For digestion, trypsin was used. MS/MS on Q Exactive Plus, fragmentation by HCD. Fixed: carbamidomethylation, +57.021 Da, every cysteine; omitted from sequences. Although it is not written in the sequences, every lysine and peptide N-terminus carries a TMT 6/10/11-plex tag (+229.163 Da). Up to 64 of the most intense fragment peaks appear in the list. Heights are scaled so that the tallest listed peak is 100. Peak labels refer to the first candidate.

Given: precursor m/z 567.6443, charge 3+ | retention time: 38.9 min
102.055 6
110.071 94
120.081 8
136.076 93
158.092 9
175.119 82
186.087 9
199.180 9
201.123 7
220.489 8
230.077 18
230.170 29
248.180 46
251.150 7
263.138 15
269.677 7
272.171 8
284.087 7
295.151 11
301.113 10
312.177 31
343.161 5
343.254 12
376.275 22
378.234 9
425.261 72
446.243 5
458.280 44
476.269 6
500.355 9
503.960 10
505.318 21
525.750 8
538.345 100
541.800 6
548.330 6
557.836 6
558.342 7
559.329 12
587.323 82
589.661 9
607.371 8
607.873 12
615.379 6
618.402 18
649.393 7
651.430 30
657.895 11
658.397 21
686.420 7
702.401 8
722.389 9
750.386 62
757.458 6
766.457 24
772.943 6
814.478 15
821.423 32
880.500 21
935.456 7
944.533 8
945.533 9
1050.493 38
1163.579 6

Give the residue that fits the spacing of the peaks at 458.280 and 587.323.
Taking the difference yields 129.043, in agreement with glutamate (E), residue mass 129.043.

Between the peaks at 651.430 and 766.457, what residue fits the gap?
The spacing comes out at 115.027. That corresponds to aspartate (D), residue mass 115.027.

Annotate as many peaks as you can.
175.119 is y1, 312.177 is y2, 425.261 is y3, 538.345 is y4, 269.677 is y4^2, 651.430 is y5, 766.457 is y6, 880.500 is y7, 476.269 is y8^2, 343.254 is b1, 458.280 is b2, 587.323 is b3, 750.386 is b4, 821.423 is b5, 1050.493 is b7, 1163.579 is b8, 158.092 is y1-NH3, 295.151 is y2-NH3, 559.329 is a3, 722.389 is a4, 186.087 is AN internal, 230.077 is ND internal, 251.150 is IH internal, 301.113 is AND internal, 343.161 is NDI internal, 102.055 is E immonium, 110.071 is H immonium, 136.076 is Y immonium, 230.170 is whole tag

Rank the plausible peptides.
LDEYANDIIIHR
Posterior probability: 0.99
Could also be: none

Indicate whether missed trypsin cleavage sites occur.
The peptide contains none.

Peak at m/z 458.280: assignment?
The peak at m/z 458.280 belongs to b2, i.e. the first 2 residues (LD), charge 1+.

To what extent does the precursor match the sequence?
m/z calculated: 567.6438. Resulting error: +0.8 ppm.